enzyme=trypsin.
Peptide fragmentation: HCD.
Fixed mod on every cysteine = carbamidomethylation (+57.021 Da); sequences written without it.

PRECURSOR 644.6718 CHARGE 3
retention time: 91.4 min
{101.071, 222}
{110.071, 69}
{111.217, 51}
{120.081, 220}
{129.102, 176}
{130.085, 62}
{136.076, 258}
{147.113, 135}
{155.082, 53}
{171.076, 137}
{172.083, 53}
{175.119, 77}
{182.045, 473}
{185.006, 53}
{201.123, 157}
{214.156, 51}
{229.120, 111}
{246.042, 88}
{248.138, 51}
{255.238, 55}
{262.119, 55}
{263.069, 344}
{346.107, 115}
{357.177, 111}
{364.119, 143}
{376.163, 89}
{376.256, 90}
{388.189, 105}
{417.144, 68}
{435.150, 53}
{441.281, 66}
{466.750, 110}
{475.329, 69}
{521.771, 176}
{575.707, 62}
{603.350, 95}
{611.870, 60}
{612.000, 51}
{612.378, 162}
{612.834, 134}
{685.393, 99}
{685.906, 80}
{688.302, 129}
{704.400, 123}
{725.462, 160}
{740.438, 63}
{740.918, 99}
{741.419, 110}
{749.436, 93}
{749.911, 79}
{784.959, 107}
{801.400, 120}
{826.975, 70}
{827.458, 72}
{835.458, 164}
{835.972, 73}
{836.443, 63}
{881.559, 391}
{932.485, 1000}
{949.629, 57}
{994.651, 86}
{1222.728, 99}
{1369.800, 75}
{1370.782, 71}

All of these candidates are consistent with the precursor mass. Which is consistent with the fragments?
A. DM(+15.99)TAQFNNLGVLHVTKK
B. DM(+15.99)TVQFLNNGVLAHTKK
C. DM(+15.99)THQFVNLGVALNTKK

Which one? A, DM(+15.99)TAQFNNLGVLHVTKK. Matching b and y ions: 18 for A, 6 for B and 6 for C.

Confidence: almost certain
Matched peaks: 147.113: y(1) +K | 376.256: y(3) +TK | 475.329: y(4) +V | 612.378: y(5) +H | 725.462: y(6) +L | 881.559: y(8) +GV | 441.281: y(8)++ | 994.651: y(9) +L | 1222.728: y(11) +NN | 611.870: y(11)++ | 1369.800: y(12) +F | 685.393: y(12)++ | 749.436: y(13)++ +Q | 784.959: y(14)++ +A | 835.458: y(15)++ +T | 263.069: b(2) +DM(+15.99) | 364.119: b(3) +T | 435.150: b(4) +A | 129.102: y(1)-H2O | 130.085: y(1)-NH3 | 603.350: y(11)-NH3++ | 740.438: y(13)-H2O++ | 740.918: y(13)-NH3++ | 826.975: y(15)-NH3++ | 346.107: b(3)-H2O | 417.144: b(4)-H2O | 376.163: internal-FNN | 101.071: imm(Q) | 110.071: imm(H) | 120.081: imm(F) | 741.419: y(13)-NH3++ isotope